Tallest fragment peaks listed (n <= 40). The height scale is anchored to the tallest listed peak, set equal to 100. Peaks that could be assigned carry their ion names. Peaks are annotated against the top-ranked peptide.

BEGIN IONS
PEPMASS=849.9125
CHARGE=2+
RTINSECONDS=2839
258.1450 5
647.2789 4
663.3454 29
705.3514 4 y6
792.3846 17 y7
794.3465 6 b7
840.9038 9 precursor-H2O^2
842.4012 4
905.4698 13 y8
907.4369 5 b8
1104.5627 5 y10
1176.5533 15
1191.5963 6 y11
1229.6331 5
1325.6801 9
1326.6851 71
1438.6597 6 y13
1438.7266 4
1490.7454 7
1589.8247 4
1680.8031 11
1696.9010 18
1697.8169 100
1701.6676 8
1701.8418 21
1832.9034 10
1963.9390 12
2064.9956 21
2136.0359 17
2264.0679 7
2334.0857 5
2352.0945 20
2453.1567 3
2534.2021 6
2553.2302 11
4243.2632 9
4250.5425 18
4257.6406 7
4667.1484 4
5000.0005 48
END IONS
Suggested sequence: LFSC[Carbamidomethyl]SAQLSDSNLTR (good, 90%)
Explained intensity: 12%; Cleavages seen: 6 of 14; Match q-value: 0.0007; Measured neutral mass: 1697.810 Da; Stretches of unproven order: L1-F2, S3-C4, A6-Q7, D10-R15

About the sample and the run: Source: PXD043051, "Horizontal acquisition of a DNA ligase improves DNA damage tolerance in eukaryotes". The sample analysed here came from Adineta vaga. The sample: material: whole animal soluble protein extract. Cleaved with trypsin. The instrument used was timsTOF Pro.